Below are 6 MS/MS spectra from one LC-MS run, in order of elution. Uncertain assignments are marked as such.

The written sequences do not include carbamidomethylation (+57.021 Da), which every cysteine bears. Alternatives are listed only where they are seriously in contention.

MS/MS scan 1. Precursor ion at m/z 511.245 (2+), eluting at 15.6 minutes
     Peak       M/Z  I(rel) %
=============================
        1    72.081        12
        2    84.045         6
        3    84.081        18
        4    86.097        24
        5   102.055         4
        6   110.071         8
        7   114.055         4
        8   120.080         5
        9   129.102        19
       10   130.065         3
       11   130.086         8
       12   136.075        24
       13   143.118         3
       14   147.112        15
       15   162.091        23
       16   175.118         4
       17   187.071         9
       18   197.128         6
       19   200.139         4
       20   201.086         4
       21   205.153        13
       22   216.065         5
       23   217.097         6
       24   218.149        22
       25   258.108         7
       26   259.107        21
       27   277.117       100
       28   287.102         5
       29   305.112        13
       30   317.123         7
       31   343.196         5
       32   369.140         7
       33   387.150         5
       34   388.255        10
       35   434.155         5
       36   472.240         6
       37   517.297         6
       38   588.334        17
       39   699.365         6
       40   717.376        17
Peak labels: 147.112 (y1 +K); 218.149 (y2 +A); 388.255 (y4 +GI); 517.297 (y5 +E); 588.334 (y6 +A); 717.376 (y7 +E); 305.112 (b2 +[+26.0157]-DY); 434.155 (b3 +E); 129.102 (y1-H2O); 130.086 (y1-NH3); 200.139 (y2-H2O); 699.365 (y7-H2O); 287.102 (b2-H2O); 114.055 (a1); 277.117 (a2); 187.071 (int. EG); 201.086 (int. EA); 258.108 (int. AEG); 387.150 (int. EAEG); 84.045 (imm(E-H2O)); 84.081 (imm(K-NH3)); 86.097 (imm(L/I)); 102.055 (imm(E)); 136.075 (imm(Y))
Candidate sequences:
#1 [+26.0157]-DYEAEGIAK | 85%
Intensity explained: 72% | Cleavages seen: 6 of 8 | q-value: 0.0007 | Organism: Mus musculus | Precursor neutral mass: 1020.475 Da | Order taken from the database: D1-Y2, G6-I7

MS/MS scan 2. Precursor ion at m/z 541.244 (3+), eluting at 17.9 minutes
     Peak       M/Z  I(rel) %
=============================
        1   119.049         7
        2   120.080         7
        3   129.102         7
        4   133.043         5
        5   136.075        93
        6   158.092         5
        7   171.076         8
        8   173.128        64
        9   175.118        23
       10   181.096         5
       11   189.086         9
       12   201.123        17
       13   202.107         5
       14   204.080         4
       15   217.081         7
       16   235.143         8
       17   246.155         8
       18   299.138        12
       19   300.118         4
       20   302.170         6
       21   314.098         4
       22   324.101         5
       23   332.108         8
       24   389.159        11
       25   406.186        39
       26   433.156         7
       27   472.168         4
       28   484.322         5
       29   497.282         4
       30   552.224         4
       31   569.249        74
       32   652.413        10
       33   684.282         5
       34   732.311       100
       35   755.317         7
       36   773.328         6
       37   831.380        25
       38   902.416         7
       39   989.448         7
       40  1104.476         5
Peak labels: none
Candidate sequences: unknown
Precursor neutral mass: 1620.710 Da

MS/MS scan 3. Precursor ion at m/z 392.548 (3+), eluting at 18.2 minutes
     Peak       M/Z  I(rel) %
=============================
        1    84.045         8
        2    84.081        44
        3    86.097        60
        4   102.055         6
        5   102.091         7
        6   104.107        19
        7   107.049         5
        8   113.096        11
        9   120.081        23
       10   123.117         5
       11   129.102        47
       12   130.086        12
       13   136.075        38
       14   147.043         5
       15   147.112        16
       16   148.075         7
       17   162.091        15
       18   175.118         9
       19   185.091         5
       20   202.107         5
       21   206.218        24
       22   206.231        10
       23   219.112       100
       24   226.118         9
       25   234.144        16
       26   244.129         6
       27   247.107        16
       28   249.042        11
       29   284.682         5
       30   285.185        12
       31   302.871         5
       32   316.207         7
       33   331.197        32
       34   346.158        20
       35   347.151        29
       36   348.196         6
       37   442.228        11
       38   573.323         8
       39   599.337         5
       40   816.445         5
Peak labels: 147.112 (y1 +K); 234.144 (y2 +S); 331.197 (y3 +P); 573.323 (y5 +LE); 816.445 (y7 +DK); 84.045 (b1 +[+26.0157]-G); 247.107 (b2 +Y); 129.102 (y1-H2O); 130.086 (y1-NH3); 442.228 (y4-H2O); 219.112 (a2); 185.091 (int. PS); 244.129 (int. DK); 84.081 (imm(K-NH3)); 86.097 (imm(L/I)); 102.055 (imm(E)); 136.075 (imm(Y))
Candidate sequences:
#1 [+26.0157]-GYLDKLEPSK | 85%
Intensity explained: 63% | Cleavages seen: 7 of 9 | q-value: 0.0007 | Organism: Mus musculus | Precursor neutral mass: 1174.622 Da | Order taken from the database: D4-K5, L6-E7

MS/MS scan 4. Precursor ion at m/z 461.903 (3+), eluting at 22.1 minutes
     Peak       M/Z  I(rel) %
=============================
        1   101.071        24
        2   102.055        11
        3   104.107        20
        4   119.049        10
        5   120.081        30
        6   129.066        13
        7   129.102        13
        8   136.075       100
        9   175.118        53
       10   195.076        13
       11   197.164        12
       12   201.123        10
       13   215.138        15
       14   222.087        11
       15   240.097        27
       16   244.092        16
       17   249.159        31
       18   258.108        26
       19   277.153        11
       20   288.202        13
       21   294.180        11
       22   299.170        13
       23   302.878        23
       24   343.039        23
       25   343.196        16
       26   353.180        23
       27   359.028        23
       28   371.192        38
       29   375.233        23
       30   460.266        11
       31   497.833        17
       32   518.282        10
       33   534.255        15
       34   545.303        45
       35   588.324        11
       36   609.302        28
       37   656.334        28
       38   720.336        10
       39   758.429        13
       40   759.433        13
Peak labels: 175.118 (y1 +R); 288.202 (y2 +L); 375.233 (y3 +S); 609.302 (y5 +M[+15.9949]S); 258.108 (b2 +[+42.0106]-NT); 371.192 (b3 +L); 534.255 (b4 +Y); 545.303 (y5-CH4SO); 720.336 (y6-NH3); 240.097 (b2-H2O); 353.180 (b3-H2O); 129.066 (a1); 343.196 (a3); 201.123 (int. SL); 215.138 (int. TL); 249.159 (int. LY-CO); 277.153 (int. LY); 101.071 (imm(Q)); 136.075 (imm(Y))
Candidate sequences:
#1 [+42.0106]-NTLYLQM[+15.9949]SSLR | 90%
Intensity explained: 61% | Cleavages seen: 7 of 10 | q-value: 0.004 | Precursor neutral mass: 1382.687 Da | Order taken from the database: N1-T2, L5-Q6, M7-S8

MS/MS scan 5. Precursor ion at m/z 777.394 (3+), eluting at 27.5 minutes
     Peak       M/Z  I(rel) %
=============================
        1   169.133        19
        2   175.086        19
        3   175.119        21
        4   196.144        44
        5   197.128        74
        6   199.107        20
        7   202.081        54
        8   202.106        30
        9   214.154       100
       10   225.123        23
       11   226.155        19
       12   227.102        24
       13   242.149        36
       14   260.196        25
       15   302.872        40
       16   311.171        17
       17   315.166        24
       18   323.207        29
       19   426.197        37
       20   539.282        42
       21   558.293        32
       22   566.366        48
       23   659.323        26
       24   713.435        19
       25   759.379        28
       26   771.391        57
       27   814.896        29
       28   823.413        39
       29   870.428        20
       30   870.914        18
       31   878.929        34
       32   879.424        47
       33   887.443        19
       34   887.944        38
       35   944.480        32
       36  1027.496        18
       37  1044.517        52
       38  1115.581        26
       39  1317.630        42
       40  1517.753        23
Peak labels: 260.196 (y2 +LK); 1115.581 (y10); 558.293 (y10++); 1317.630 (y12 +SD); 659.323 (y12++); 1517.753 (y14 +SI); 759.379 (y14++); 823.413 (y15++ +Q); 887.443 (y16++ +Q); 1044.517 (y19++ +SNL); 242.149 (b2 +QI); 814.896 (y15-NH3++); 878.929 (y16-NH3++); 225.123 (b2-NH3); 311.171 (b3-H2O); 426.197 (b4-NH3); 539.282 (b5-NH3); 214.154 (a2); 771.391 (parent-NH3+++); 202.081 (int. SN); 315.166 (int. ISN); 879.424 (y16-NH3++ 13C); 887.944 (y16++ 13C)
Candidate sequences:
#1 QISNLQQSISDAEQRGENALK isolated at M+1 | 80%
Precursor neutral mass: 2329.160 Da (M+1 peak)

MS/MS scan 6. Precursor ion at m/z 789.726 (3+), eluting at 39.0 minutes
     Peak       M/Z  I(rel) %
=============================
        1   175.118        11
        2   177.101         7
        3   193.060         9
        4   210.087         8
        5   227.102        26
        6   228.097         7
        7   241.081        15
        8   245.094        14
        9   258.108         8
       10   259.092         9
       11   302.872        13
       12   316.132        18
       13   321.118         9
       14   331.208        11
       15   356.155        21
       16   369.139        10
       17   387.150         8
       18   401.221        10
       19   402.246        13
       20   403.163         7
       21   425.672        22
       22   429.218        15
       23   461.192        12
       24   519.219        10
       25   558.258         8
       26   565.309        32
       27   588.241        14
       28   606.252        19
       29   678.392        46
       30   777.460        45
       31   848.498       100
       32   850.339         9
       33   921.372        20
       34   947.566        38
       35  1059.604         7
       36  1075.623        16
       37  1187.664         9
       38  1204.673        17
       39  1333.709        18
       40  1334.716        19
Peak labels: 175.118 (y1 +R); 331.208 (y3 +GV); 402.246 (y4 +A); 565.309 (y5 +Y); 678.392 (y6 +I); 777.460 (y7 +V); 848.498 (y8 +A); 947.566 (y9 +V); 1075.623 (y10 +Q); 1204.673 (y11 +E); 1333.709 (y12 +E); 228.097 (b2 +[+42.0106]-QG); 356.155 (b3 +Q); 519.219 (b4 +Y); 606.252 (b5 +S); 850.339 (b7 +PM[+15.9949]); 921.372 (b8 +A); 210.087 (b2-H2O); 588.241 (b5-H2O); 241.081 (int. EE-H2O); 245.094 (int. PM[+15.9949]); 258.108 (int. EQ); 259.092 (int. EE); 316.132 (int. PM[+15.9949]A); 369.139 (int. EEQ-H2O); 387.150 (int. EEQ); 403.163 (int. SPM[+15.9949]A); 429.218 (int. PM[+15.9949]AI); 558.258 (int. PM[+15.9949]AIE); 1334.716 (y12 13C)
Candidate sequences:
#1 [+42.0106]-QGQYSPM[+15.9949]AIEEQVAVIYAGVR | 90%
Intensity explained: 82% | Cleavages seen: 17 of 20 | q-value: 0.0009 | Organism: Mus musculus | Precursor neutral mass: 2366.156 Da | Order taken from the database: Q1-G2, P6-M7, G19-V20

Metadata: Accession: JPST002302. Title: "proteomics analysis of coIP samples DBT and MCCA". The sample was prepared from Mus musculus. Co-immunoprecipitation proteomics from mouse hearts to examine interaction partners of BCKDH complex component DBT and of MCCA in wild type versus mitolnc-deficient mice. Specific antibody pull-downs are compared with IgG control pull-downs, with three biological replicates per group, each analysed as several runs. Protease for the digest: trypsin. Recorded with HCD fragmentation (instrument: Q Exactive).